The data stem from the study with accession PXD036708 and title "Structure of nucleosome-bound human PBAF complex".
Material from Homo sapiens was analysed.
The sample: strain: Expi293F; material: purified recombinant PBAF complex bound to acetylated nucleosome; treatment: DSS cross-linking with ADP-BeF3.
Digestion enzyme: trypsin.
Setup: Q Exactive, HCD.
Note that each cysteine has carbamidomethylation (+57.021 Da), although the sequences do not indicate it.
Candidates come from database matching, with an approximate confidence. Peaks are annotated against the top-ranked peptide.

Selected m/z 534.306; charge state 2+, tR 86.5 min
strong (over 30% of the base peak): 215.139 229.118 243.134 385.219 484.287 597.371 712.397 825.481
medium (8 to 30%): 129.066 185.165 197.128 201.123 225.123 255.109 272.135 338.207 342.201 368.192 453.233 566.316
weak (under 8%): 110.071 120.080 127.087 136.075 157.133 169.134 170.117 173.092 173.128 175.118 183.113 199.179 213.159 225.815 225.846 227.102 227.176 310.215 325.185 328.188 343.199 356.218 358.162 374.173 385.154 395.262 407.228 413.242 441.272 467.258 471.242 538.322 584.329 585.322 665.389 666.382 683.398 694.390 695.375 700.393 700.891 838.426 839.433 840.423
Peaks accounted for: 175.118: y1, 272.135: y2, 385.219: y3, 484.287: y4, 597.371: y5, 712.397: y6, 825.481: y7, 413.242: y7²⁺, 243.134: b2, 356.218: b3, 471.242: b4, 584.329: b5, 683.398: b6, 255.109: y2-NH3, 368.192: y3-NH3, 467.258: y4-NH3, 694.390: y6-H2O, 695.375: y6-NH3, 225.123: b2-H2O, 338.207: b3-H2O, 453.233: b4-H2O, 566.316: b5-H2O, 665.389: b6-H2O, 215.139: a2, 185.165: int LV-CO, 199.179: int II-CO, 201.123: int ID-CO, 213.159: int LV, 227.176: int II, 229.118: int ID, 328.188: int DLV, 342.201: int IID, 441.272: int IDLV
Peptide call: EIIDLVLD[-18.0106]R (0.90)
Mods: dehydration on D8
Molecular formula: C48H82N12O15
Calculated monoisotopic mass: 1066.6023 Da
Bonds covered: 7 of 8
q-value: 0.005
Observed mass: 1066.597 Da